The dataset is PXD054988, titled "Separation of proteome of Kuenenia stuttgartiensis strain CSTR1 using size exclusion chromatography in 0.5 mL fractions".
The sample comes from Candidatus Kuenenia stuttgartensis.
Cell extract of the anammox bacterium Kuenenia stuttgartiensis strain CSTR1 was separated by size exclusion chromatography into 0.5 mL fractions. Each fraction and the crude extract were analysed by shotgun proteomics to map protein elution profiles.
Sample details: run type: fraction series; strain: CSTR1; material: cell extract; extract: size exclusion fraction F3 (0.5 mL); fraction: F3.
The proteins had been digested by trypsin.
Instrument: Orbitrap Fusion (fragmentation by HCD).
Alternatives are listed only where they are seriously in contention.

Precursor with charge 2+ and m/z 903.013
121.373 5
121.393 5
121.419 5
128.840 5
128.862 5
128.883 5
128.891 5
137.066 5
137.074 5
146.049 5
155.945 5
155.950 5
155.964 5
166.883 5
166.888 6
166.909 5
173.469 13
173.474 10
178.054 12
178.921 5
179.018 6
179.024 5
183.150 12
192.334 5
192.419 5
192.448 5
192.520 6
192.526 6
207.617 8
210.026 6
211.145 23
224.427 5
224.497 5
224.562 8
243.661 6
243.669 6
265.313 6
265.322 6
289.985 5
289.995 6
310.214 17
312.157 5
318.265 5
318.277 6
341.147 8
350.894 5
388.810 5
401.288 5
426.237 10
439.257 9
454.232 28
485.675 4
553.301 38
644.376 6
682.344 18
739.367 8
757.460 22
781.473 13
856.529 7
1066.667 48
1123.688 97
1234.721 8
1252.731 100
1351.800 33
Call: AGDPLVEGPLVLQDILR (99%)
Elemental formula: C81H137N21O25
Calculated mass: 1804.0094 Da
Matched intensity: 67%
Backbone bonds with an ion: 10 of 16
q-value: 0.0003
Source protein: DNA-directed RNA polymerase subunit beta' (rpoC, Q1Q127)
Order not shown by the fragments: A1-D3, P9-L10, Q13-D14, I15-R17
Annotated peaks:
ion	m/z
y11	1252.731
y10	1123.688
y9	1066.667
b6	553.301
y12	1351.800
b5	454.232
internal PL	211.145
y6	757.460
b7	682.344
internal PLV	310.214
y14++	781.473
internal PL-CO	183.150
a5	426.237
internal PLVE	439.257
b8	739.367
y11-H2O	1234.721
b4	341.147
y7	856.529
y5	644.376
y3	401.288